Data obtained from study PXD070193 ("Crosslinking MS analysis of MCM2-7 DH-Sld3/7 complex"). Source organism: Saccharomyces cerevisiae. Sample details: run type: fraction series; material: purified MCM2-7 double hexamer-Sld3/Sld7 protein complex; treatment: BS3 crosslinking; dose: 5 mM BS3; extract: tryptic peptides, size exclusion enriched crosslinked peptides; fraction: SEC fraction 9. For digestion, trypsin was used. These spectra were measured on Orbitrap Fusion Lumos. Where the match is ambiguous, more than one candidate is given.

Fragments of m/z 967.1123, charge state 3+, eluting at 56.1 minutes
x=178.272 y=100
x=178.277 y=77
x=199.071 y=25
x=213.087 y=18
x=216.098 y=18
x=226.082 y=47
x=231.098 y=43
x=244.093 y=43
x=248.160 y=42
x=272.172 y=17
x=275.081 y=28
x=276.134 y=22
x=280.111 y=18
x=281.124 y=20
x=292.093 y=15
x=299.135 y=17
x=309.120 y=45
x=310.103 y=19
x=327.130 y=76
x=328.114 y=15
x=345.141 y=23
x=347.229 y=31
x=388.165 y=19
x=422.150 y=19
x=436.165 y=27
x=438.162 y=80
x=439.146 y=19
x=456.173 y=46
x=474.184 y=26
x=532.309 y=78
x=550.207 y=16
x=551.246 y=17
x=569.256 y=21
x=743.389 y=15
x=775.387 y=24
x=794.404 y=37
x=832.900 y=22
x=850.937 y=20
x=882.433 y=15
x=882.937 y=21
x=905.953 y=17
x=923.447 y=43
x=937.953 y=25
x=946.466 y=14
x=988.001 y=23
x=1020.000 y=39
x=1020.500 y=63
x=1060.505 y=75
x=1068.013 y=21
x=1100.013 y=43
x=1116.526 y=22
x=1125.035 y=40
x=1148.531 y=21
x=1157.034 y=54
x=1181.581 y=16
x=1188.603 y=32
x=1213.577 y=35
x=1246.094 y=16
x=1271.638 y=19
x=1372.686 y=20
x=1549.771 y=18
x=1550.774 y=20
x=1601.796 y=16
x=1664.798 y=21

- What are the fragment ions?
  248.160 y2 | 347.229 y3 | 532.309 y5 | 794.404 y7 | 923.447 y8 | 1060.505 y9 | 1188.603 y10 | 1549.771 y13 | 775.387 y13^2+ | 1664.798 y14 | 832.900 y14^2+ | 882.433 y15^2+ | 946.466 y16^2+ | 1020.000 y17^2+ | 1100.013 y18^2+ | 1157.034 y19^2+ | 1213.577 y20^2+ | 244.093 b2 | 345.141 b3 | 474.184 b4 | 1271.638 y11-CH4SO | 1372.686 y12-CH4SO | 743.389 y13-CH4SO^2+ | 937.953 y16-NH3^2+ | 988.001 y17-CH4SO^2+ | 1068.013 y18-CH4SO^2+ | 1125.035 y19-CH4SO^2+ | 1148.531 y19-NH3^2+ | 1181.581 y20-CH4SO^2+ | 226.082 b2-H2O | 327.130 b3-H2O | 328.114 b3-NH3 | 456.173 b4-H2O | 569.256 b5-H2O | 216.098 a2 | 213.087 internal-TE-H2O | 231.098 internal-TE | 275.081 internal-NC[+57.0215] | 276.134 internal-FQ | 388.165 internal-LNC[+57.0215] | 422.150 internal-NC[+57.0215]F | 436.165 internal-C[+57.0215]FQ | 550.207 internal-NC[+57.0215]FQ | 882.937 y15^2+ isotope | 1020.500 y17^2+ isotope | 1550.774 y13 isotope

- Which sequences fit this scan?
  #1 ENTELNC[+57.0215]FQVDLTM[+15.9949]KHEFDGQVTK (confidence 99%)

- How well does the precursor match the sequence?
  -0.5 ppm, based on a calculated m/z of 967.1127.

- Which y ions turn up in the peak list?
  y2, y3, y5, y7, y8, y9, y10, y13, y14, y15, y16, y17, y18, y19 and y20.

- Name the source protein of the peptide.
  Mitochondrial morphogenesis protein SLD7 (SLD7, Q08457), residues 112 to 135.

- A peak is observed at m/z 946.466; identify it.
  Identity of m/z 946.466: y16^2+ - the last 16 residues (QVDLTMKHEFDGQVTK), charge 2+.